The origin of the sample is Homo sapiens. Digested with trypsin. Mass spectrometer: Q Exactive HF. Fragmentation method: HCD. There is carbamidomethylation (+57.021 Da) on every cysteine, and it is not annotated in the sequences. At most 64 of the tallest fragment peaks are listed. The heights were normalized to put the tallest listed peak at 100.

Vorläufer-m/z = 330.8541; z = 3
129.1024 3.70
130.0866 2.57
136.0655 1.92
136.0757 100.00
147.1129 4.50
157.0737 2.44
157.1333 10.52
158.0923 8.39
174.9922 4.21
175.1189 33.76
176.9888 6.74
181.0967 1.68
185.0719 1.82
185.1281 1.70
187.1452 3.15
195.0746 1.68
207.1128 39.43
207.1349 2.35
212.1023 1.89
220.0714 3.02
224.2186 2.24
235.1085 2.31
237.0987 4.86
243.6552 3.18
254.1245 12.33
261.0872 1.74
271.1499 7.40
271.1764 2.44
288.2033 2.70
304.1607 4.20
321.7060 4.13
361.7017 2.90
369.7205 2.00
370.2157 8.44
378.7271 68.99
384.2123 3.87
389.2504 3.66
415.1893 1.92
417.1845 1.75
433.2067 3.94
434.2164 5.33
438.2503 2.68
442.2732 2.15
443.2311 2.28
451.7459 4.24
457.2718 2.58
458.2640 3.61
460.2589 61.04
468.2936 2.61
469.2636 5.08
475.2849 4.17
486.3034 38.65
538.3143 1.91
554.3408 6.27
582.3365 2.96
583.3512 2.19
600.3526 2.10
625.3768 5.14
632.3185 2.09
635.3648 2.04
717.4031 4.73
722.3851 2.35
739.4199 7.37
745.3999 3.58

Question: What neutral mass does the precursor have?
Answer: (m/z − 1.00728) × 3 = 989.540 Da.

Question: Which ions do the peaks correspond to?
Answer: 136.08 -> Y immonium, 158.09 -> y1-NH3, 175.12 -> y1, 207.11 -> a2, 235.11 -> b2, 243.66 -> y4++, 271.15 -> int. NR, 271.18 -> y2-NH3, 288.20 -> y2, 321.71 -> y5++, 369.72 -> y6-H2O++, 370.22 -> y6-NH3++, 378.73 -> y6++, 389.25 -> y3, 434.22 -> int. YNR, 451.75 -> y7-NH3++, 460.26 -> y7++, 468.29 -> y4-H2O, 486.30 -> y4, 625.38 -> y5-NH3, 739.42 -> y6-NH3

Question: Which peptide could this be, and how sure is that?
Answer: AYNRPTLR (99%)

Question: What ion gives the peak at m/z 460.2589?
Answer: The ion at m/z 460.2589 is y7++, corresponding to the last 7 residues (YNRPTLR), charge 2+.

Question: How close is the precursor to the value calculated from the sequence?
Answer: Theory gives m/z 330.8542; the error is then -0.2 ppm.